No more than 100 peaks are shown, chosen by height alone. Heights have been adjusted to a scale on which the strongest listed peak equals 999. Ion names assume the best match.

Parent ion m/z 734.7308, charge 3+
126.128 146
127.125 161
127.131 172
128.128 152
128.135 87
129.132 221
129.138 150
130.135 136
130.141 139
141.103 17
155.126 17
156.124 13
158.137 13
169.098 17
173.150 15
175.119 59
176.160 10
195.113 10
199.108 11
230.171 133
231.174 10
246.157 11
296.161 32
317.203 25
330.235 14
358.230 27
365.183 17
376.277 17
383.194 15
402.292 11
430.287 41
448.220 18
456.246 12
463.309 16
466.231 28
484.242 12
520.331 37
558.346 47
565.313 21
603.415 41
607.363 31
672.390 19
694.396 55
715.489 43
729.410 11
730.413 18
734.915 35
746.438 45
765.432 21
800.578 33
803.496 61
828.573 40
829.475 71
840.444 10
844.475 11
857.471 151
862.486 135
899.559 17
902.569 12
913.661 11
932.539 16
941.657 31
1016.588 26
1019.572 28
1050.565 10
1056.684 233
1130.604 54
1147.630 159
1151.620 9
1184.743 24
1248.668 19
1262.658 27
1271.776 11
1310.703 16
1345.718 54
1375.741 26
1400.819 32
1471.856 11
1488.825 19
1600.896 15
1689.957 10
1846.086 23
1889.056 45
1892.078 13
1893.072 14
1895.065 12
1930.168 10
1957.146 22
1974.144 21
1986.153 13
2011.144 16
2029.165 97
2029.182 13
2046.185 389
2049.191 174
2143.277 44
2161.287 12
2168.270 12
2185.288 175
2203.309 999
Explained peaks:
376.277 y1 +K[TMT6plex]
463.309 y2 +S
520.331 y3 +G
607.363 y4 +S
694.396 y5 +S
765.432 y6 +A
862.486 y7 +P
1050.565 y9 +ST
1151.620 y10 +T
1248.668 y11 +P
1345.718 y12 +P
317.203 b1 +[TMT6plex]-S
430.287 b2 +I
558.346 b3 +Q
672.390 b4 +N
729.410 b5 +G
857.471 b6 +Q
844.475 y7-H2O
840.444 b6-NH3
402.292 a2
829.475 a6
230.171 tag ion
126.128 reporter ion
127.125 reporter ion
127.131 reporter ion
128.128 reporter ion
128.135 reporter ion
129.132 reporter ion
129.138 reporter ion
130.135 reporter ion
130.141 reporter ion
231.174 tag ion iso1
Best hit: [TMT6plex]-SIQNGQPPTSTPASSGSK[TMT6plex]
Est. probability: 0.99
PTMs: a TMT 6/10/11-plex tag on the N-terminus and a TMT 6/10/11-plex tag on K18 | Molecular formula: C87[13C]8H158N24[15N]2O33 | Calculated monoisotopic mass: 2201.1694 Da | Precursor error: +0.5 ppm | Share of listed intensity explained: 39% | Backbone bonds with an ion: 16 of 17 | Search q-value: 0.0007 | Protein: Signal-induced proliferation-associated 1-like protein 3 (SIPA1L3, O60292) | Location: 119-136

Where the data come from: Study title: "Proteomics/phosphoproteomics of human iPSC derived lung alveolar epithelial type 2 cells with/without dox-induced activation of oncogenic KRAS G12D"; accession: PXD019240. Origin (species): Homo sapiens. Conditions of this sample: strain: iPSC line with NKX2-1 GFP and SFTPC tdTomato reporters; material: iPSC-derived alveolar epithelial type 2 cells; genotype: doxycycline-inducible KRAS G12D in AAVS1; extract: whole proteome; tmt mix: doxycycline vs vehicle. The proteins had been digested by trypsin. Run on Q Exactive HF-X. The peak lists were processed by MaxQuant, which moves fragments of known charge to their 1+ m/z.